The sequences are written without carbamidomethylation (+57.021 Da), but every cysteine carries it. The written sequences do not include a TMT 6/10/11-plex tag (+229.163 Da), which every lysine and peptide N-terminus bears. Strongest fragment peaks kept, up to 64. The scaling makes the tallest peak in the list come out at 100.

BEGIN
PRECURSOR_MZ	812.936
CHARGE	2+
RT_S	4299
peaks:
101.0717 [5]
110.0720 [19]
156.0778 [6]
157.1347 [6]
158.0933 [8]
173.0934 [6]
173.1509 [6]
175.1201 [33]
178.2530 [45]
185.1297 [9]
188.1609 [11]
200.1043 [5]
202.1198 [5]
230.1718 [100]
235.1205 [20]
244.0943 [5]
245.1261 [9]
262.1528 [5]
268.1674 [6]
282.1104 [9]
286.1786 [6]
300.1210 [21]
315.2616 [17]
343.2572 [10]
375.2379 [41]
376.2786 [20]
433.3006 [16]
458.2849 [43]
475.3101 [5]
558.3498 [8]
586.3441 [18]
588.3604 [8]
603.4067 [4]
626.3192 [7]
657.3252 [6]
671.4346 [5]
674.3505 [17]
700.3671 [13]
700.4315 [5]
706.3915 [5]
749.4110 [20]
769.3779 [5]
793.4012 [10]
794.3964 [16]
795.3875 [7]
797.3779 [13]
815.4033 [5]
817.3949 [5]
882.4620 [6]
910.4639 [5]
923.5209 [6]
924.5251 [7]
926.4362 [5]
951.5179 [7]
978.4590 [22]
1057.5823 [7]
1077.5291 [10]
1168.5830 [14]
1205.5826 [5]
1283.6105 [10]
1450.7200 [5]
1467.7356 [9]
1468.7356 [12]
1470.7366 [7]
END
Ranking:
1) IDQLDHPSDLSR (99%)
Intensity explained: 49% | Backbone bonds with an ion: 8 of 11 | Organism: Desulfitobacterium hafniense
Assignments:
  175.1201 y1
  262.1528 y2
  375.2379 y3
  674.3505 y6
  926.4362 y8
  343.2572 b1
  458.2849 b2
  586.3441 b3
  951.5179 b6
  158.0933 y1-NH3
  245.1261 y2-NH3
  657.3252 y6-NH3
  793.4012 y7-H2O
  315.2616 a1
  558.3498 a3
  923.5209 a6
  282.1104 int PSD-H2O
  300.1210 int PSD
  101.0717 immonium Q
  110.0720 immonium H
  230.1718 tag ion

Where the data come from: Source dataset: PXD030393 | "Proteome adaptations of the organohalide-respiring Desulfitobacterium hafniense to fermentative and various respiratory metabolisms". The sample was prepared from Desulfitobacterium hafniense DCB-2. The sample: strain: DCB-2; material: cells; extract: OFF-Gel peptide fraction; fraction: 01. The peptides result from digestion with trypsin. Fragmentation was carried out by HCD, with Orbitrap Fusion Lumos as the instrument.